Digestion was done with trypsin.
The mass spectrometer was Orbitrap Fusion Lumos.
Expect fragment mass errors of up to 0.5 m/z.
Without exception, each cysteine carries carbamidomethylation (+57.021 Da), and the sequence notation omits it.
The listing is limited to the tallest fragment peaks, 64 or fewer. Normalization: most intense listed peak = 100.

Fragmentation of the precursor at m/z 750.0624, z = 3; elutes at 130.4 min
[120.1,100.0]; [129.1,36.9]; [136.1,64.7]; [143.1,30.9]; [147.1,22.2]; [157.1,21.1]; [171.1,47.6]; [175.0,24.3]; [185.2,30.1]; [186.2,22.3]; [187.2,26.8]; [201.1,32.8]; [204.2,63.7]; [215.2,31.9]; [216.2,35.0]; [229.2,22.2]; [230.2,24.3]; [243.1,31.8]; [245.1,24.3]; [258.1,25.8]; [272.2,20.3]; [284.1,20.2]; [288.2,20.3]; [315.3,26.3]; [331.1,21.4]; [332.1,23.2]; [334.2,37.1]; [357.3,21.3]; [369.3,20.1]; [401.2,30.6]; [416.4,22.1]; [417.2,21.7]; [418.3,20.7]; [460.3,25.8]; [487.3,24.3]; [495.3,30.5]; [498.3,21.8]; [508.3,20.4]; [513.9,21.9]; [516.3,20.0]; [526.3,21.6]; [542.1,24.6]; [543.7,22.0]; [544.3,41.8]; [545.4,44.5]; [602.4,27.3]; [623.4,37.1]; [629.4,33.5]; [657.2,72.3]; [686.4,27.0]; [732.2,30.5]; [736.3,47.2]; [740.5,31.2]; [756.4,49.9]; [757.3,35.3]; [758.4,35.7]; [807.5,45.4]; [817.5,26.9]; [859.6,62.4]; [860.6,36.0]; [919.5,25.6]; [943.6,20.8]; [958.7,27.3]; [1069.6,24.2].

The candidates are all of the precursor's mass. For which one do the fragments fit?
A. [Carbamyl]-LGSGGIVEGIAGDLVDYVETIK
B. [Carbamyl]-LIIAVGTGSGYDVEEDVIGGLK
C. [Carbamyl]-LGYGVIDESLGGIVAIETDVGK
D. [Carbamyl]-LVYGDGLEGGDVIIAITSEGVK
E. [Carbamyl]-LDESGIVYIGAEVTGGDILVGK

Choice E ([Carbamyl]-LDESGIVYIGAEVTGGDILVGK). The matched b and y ions number 4 for A, 5 for B, 5 for C, 3 for D and 12 for E.

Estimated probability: 90%
Assigned peaks: 129.1 is a1 or y1-H2O, 136.1 is immonium Y, 147.1 is y1, 157.1 is b1, 187.2 is y2-NH3, 204.2 is y2, 272.2 is b2, 401.2 is b3, 416.4 is y4, 544.3 is y11^2, 545.4 is b5, 686.4 is b13-H2O^2, 758.4 is y8, 859.6 is y9, 958.7 is y10